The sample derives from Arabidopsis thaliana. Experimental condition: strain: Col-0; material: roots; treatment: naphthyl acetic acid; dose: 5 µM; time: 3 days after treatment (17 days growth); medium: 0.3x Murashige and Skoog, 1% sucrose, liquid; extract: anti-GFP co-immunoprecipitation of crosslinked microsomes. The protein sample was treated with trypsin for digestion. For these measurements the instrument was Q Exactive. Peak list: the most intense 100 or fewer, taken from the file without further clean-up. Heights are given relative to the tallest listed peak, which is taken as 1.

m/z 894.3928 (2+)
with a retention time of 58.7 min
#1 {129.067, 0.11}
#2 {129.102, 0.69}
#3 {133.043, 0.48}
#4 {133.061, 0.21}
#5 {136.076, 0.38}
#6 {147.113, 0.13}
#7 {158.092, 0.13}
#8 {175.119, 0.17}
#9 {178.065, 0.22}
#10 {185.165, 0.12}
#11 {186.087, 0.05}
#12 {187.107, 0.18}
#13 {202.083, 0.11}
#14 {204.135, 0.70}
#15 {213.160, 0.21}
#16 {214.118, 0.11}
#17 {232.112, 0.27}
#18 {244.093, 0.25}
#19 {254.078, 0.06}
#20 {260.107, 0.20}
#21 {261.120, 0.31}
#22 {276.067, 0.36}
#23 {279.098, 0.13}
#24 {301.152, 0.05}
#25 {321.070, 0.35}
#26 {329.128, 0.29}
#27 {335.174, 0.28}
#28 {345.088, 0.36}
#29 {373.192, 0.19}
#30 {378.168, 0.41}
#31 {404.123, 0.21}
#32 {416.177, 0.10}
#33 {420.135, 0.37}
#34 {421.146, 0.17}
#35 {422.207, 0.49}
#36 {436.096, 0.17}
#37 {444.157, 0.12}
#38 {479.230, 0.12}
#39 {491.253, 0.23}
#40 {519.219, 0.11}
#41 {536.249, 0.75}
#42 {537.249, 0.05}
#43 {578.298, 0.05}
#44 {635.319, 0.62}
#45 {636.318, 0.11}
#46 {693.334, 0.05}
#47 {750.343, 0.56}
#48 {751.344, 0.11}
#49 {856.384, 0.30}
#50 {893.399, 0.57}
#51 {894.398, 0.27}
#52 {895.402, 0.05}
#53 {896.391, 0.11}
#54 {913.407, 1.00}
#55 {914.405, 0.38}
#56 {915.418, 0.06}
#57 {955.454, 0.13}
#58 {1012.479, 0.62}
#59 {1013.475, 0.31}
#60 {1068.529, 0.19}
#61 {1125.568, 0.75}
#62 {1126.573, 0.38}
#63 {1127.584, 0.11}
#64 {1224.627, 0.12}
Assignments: 147.113 [y1]; 335.174 [y2]; 422.207 [y3]; 536.249 [y4]; 635.319 [y5]; 750.343 [y6]; 913.407 [y7]; 1012.479 [y8]; 1125.568 [y9]; 1224.627 [y10]; 129.067 [b2]; 244.093 [b3]; 404.123 [b4]; 129.102 [y1-H2O]; 519.219 [y4-NH3]; 896.391 [y7-NH3]; 185.165 [int(VL-CO)]; 202.083 [int(NS)]; 213.160 [int(VL)]; 214.118 [int(VN)]; 232.112 [int(C[Carbamidomethyl]V-CO)]; 260.107 [int(C[Carbamidomethyl]V)]; 276.067 [int(DC[Carbamidomethyl])]; 279.098 [int(YD)]; 301.152 [int(VNS)]; 321.070 [int(C[Carbamidomethyl]C[Carbamidomethyl])]; 373.192 [int(C[Carbamidomethyl]VL)]; 378.168 [int(VYD)]; 416.177 [int(DVNS)]; 420.135 [int(C[Carbamidomethyl]C[Carbamidomethyl]V)]; 436.096 [int(DC[Carbamidomethyl]C[Carbamidomethyl])]; 491.253 [int(LVYD)]; 133.043 [immonium C(cam)]; 136.076 [immonium Y]; 537.249 [y4 isotope]; 636.318 [y5 isotope]; 751.344 [y6 isotope]; 914.405 [y7 isotope]; 1013.475 [y8 isotope]; 1126.573 [y9 isotope]; 1127.584 [y9 2nd isotope]
Assignment: GADC[Carbamidomethyl]C[Carbamidomethyl]VLVYDVNSM[Carbamidomethyl]K
ID confidence: low, 60%
Lower-ranked matches: GADC[Carbamidomethyl]C[Carbamidomethyl]VLVYDVNSMK[Carbamidomethyl] [very low, 15%]
Neutral mass: 1786.771 Da